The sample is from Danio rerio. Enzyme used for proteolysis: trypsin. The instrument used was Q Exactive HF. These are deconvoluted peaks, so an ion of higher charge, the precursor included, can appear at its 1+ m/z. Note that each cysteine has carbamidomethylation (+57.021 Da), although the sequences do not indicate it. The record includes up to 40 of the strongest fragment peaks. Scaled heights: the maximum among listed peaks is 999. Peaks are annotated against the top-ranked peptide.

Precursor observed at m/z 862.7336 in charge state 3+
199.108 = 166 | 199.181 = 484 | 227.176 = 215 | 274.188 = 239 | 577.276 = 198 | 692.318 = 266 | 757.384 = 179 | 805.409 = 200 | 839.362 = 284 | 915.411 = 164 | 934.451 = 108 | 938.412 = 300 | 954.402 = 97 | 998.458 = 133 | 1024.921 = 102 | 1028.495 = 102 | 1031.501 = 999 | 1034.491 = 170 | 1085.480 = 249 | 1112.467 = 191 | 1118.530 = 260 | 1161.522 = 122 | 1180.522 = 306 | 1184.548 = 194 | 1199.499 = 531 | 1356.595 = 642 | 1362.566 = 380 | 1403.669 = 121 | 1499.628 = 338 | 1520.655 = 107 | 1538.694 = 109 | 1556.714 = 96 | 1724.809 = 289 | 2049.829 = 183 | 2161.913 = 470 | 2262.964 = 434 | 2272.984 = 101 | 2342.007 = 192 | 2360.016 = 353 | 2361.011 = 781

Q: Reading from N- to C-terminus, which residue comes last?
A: Arginine, written R.

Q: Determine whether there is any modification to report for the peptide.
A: No modifications to list.

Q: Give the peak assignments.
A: 577.276: y4, 839.362: y6 +FD, 954.402: y7 +D, 1112.467: y9 +GT, 1199.499: y10 +S, 1362.566: y11 +Y, 1499.628: y12 +H, 1024.921: y16²⁺, 2161.913: y17 +L, 2262.964: y18 +T, 2360.016: y19 +P, 1180.522: y19²⁺, 227.176: b2 +II, 1085.480: b18²⁺, 2342.007: y19-H2O, 199.181: a2, 199.108: internal PT, 2361.011: y19 iso1

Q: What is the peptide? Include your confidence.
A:
* IIPTLEEYQHYSGTDFDCELR | confident

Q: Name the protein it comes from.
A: Heterogeneous nuclear ribonucleoprotein K, like isoform X1 (hnrpkl, A0AC58JIA3), residues 115 to 135.

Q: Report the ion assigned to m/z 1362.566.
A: Assignment for m/z 1362.566: y11, i.e. the last 11 residues (YSGTDFDCELR), charge 1+.